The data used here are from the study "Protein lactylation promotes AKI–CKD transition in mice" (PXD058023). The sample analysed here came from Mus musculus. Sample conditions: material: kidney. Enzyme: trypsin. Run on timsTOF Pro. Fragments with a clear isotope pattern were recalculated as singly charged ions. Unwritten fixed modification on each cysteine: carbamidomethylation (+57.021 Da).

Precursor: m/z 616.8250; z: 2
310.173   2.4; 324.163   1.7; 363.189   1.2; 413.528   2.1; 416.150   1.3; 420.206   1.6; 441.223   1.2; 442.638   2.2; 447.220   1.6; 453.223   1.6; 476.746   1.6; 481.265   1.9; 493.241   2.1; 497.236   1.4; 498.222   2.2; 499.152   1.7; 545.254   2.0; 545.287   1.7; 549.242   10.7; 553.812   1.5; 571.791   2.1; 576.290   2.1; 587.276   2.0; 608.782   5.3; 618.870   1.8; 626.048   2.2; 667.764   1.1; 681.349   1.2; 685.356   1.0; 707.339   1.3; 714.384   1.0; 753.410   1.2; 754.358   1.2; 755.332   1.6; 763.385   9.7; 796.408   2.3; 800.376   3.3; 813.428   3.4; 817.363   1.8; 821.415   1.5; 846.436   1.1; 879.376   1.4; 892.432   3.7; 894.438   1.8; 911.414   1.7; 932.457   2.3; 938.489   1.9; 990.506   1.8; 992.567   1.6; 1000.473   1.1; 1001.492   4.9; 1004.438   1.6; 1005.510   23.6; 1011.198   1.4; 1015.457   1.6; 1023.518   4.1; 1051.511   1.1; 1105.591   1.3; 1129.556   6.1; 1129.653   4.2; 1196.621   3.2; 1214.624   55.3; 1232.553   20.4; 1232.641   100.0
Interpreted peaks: y3 +ESK 363.189 | y4 +G 420.206 | y5 +E 549.242 | y6 +K[hydroxyisobutyryl] 763.385 | y7 +E 892.432 | y8 +L 1005.510 | b6 813.428 | b6-17 796.408 | precursor 1232.641
Peptide: QVLEK[hydroxyisobutyryl]EGESK - 0.90
Molecular formula: C52H89N13O21; Mass error: +4.7 ppm; Share of listed intensity explained: 46%; Backbone bonds with an ion: 6 of 9; Source protein: Nuclear mitotic apparatus protein 1 (Numa1, E9Q7G0); Location: 1236-1245; Taxon: Mus musculus; Neutral mass: 1231.635 Da; Residues whose order the peaks leave open: Q1-V2, E8-K10